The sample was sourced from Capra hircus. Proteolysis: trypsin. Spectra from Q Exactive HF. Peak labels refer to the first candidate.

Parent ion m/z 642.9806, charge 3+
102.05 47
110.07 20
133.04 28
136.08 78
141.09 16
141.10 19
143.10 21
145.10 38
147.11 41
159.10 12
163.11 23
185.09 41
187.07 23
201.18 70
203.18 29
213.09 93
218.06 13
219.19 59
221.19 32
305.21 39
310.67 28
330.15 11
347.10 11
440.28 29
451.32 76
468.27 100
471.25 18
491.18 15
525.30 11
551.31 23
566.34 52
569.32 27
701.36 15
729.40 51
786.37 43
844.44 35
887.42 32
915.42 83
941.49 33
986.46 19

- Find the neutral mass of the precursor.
  The calculation (m/z − 1.00728) × 3 returns 1925.920 Da.

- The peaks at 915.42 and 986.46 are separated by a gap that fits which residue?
  Gap: 71.04 | Match: alanine (A) | Residue mass: 71.04

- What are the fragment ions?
  - 102.05: imm E
- 133.04: imm C(cam)
- 136.08: imm Y
- 185.09: internal PD-28
- 213.09: internal PD
- 218.06: internal C(cam)G
- 305.21: tag ion
- 347.10: internal C(cam)GE
- 440.28: a1
- 451.32: y1
- 468.27: b1
- 471.25: y5^2+
- 491.18: internal PDYD
- 551.31: b2-18
- 566.34: y2
- 569.32: b2
- 701.36: a3
- 729.40: y3
- 786.37: b4
- 844.44: y4
- 887.42: a5
- 915.42: b5
- 941.49: y5
- 986.46: b6

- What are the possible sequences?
  (itraq8)-YTC(cam)GEAPDYDK(itraq8)
Conf.: 99%
Not ruled out: nothing close

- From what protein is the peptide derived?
  Glutathione S-transferase (A0A8C2RMX6), residues 49 to 59 (not unique: other genes encoding it, 2).

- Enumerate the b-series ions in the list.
  b1, b2, b4, b5 and b6.